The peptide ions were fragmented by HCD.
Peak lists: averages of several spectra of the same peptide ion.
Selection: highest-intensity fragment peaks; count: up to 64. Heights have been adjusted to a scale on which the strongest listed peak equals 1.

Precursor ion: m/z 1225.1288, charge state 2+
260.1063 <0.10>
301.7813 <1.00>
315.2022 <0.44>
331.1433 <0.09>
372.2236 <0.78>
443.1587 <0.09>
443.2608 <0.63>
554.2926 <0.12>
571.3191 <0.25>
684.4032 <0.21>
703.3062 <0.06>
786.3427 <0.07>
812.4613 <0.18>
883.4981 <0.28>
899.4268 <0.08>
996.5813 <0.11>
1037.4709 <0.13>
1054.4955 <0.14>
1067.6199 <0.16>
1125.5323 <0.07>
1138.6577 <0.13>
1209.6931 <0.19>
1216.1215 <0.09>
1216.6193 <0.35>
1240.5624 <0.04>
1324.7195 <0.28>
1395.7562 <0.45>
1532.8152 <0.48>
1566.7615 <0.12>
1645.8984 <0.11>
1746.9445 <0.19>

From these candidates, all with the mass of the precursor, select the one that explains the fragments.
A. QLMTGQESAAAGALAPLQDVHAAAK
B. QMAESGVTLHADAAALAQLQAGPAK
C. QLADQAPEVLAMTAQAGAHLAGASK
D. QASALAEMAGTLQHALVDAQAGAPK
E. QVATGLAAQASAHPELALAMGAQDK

QMAESGVTLHADAAALAQLQAGPAK, candidate B.

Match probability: 99%
Labelled peaks:
315.2022	y3
372.2236	y4
443.2608	y5
571.3191	y6
684.4032	y7
812.4613	y8
883.4981	y9
996.5813	y10
1067.6199	y11
1138.6577	y12
1209.6931	y13
1324.7195	y14
1395.7562	y15
1532.8152	y16
1645.8984	y17
1746.9445	y18
260.1063	b2
331.1433	b3
703.3062	b7
1054.4955	b10
1125.5323	b11
1240.5624	b12
1566.7615	b16
554.2926	y6-NH3
443.1587	b4-NH3
786.3427	b8-H2O
899.4268	b9-H2O
1037.4709	b10-NH3
1216.1215	prec-H2O 2+
1216.6193	prec-NH3 2+